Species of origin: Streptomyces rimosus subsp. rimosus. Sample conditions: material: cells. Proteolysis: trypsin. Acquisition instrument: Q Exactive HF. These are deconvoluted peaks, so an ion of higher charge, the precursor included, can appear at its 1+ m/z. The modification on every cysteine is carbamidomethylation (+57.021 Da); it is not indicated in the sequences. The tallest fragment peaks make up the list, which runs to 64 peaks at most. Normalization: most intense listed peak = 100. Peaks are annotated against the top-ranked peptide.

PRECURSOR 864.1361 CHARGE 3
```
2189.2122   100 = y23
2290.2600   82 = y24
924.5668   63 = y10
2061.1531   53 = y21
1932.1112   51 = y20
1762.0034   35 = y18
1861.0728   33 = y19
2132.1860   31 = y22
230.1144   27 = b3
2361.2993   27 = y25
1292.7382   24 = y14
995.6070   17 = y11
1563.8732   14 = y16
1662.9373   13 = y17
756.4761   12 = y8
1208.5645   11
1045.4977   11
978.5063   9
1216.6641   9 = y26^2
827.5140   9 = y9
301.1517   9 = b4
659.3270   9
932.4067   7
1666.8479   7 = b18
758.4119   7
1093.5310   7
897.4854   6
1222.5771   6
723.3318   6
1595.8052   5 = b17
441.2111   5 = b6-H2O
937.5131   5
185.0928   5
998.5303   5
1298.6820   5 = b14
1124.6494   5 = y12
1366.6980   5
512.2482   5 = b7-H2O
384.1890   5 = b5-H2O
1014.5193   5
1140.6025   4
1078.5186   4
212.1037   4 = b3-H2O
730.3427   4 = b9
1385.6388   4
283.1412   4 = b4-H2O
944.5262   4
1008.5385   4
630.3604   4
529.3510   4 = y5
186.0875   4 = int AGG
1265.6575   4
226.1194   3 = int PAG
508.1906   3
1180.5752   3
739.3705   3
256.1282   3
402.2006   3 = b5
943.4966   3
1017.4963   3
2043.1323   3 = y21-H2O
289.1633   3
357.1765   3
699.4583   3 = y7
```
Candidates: {"SAAATGAEAVVVRDPAEAPAGGLGAILR": 0.99}
Modifications: none | Molecular formula: C111H188N34O37 | Precursor error: -0.4 ppm | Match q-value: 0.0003 | Source protein: Peptide chain release factor 1 (SRIMR7_36285, A0ABY3ZBE1) | Position in protein: 345-372 | Organism: Streptomyces rimosus | Neutral mass: 2589.386 Da | Residues the ladder does not order: S1-A2, R13-D14, P15-A16, G22-L23, G24-R28